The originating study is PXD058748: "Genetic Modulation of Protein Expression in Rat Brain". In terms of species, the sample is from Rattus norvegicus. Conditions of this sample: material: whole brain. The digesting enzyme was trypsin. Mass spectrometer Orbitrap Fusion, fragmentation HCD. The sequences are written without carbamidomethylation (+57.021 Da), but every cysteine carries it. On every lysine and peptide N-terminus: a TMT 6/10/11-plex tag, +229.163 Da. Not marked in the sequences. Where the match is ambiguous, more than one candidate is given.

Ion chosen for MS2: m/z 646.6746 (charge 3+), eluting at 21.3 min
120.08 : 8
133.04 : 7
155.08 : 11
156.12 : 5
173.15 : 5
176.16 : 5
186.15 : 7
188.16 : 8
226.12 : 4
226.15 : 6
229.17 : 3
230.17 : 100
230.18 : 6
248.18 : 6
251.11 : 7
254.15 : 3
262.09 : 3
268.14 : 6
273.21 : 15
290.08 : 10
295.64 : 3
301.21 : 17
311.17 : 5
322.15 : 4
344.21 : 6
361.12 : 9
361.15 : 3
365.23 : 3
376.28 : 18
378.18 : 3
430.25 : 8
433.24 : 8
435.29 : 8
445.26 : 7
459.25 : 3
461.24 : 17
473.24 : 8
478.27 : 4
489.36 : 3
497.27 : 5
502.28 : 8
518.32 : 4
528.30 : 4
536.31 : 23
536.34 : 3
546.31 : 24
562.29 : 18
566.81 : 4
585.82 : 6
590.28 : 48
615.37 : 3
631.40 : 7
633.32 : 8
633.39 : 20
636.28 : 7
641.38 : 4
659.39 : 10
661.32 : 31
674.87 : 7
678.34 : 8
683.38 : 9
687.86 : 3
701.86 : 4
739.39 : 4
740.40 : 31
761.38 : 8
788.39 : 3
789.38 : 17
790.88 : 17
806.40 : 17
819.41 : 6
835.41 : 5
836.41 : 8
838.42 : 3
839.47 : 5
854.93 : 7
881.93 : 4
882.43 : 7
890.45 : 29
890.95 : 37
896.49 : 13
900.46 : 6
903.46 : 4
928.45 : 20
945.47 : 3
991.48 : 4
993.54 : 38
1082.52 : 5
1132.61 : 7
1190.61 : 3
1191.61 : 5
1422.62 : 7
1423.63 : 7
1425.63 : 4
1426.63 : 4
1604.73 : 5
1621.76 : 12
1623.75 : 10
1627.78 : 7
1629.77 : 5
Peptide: ACEAQRPGVGFCK
Est. probability: 0.99
Modifications: only the fixed ones; Elemental formula: C77[13C]8H138N22[15N]2O23S2; Theoretical neutral mass: 1937.0017 Da; Explained intensity: 52%; Cleavages seen: 12 of 12; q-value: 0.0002; Source protein: Sodium- and chloride-dependent glycine transporter 2 (Slc6a5, P58295); Protein's organism: Rattus norvegicus; Measured neutral mass: 1937.002 Da; Order not shown by the fragments: none
Peaks accounted for: intact tag (230.17); b3 (590.28); y7 (993.54); y4 (740.40); b4 (661.32); y2 (536.31); b6-NH3 (928.45); a3 (562.29); y1 (376.28); b2 (461.24); b5 (789.38); b1 (301.21); a1 (273.21); y6 (896.49); y3 (683.38); internal CEA (361.12); F immonium (120.08); b6++ (473.24); a2 (433.24); a5 (761.38); a4 (633.32); y10++ (674.87); y8-NH3 (1132.61); C(cam) immonium (133.04); y12++ (819.41); y7++ (497.27); y5 (839.47); internal PGVG (311.17); b8-NH3 (1082.52); y8-NH3++ (566.81); b11++ (701.86); y11++ (739.39); b6 (945.47); internal PGV (254.15)